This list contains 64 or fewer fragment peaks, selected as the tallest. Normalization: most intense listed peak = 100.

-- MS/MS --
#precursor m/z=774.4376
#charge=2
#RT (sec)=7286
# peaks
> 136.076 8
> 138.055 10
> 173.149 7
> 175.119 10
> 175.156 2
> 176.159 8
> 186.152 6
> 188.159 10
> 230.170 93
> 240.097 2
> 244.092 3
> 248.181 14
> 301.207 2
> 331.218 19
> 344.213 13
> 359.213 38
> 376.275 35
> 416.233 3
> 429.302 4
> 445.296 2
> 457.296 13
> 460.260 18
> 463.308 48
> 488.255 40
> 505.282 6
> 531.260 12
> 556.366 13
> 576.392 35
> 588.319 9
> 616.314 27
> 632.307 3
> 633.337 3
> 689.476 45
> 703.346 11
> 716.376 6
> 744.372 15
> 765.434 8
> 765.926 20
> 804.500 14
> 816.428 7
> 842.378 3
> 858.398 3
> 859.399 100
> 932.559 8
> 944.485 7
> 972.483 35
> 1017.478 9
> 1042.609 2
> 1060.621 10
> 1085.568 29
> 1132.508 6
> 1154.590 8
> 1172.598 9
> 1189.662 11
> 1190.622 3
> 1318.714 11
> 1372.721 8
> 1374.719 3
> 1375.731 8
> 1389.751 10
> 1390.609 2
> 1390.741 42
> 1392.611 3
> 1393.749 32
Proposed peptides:
* [TMT6plex]-EEQQDILSK[TMT6plex]: very high
PTMs: a TMT 6/10/11-plex tag on the N-terminus and a TMT 6/10/11-plex tag on K9
Chemical formula: C61[13C]8H116N14[15N]2O23
Theoretical neutral mass: 1546.8608 Da
Share of listed intensity explained: 70%
From protein: Cyclin-G-associated kinase (GAK, O14976)
Taxon: Homo sapiens
Precursor neutral mass: 1546.861 Da
Peaks accounted for:
* 230.17 = cleaved tag
* 244.09 = int QD
* 331.22 = a1
* 359.21 = b1
* 376.28 = y1
* 445.30 = y2-18
* 460.26 = a2
* 463.31 = y2
* 488.26 = b2
* 576.39 = y3
* 588.32 = a3
* 616.31 = b3
* 689.48 = y4
* 716.38 = a4
* 744.37 = b4
* 765.43 = precursor-18^2
* 765.93 = precursor-17^2
* 804.50 = y5
* 842.38 = b5-17
* 859.40 = b5
* 932.56 = y6
* 944.49 = a6
* 972.48 = b6
* 1042.61 = y7-18
* 1060.62 = y7
* 1085.57 = b7
* 1154.59 = b8-18
* 1172.60 = b8
* 1189.66 = y8

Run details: The sample comes from Homo sapiens. The sample was digested using trypsin. Fragmentation by HCD; spectra measured on Q Exactive.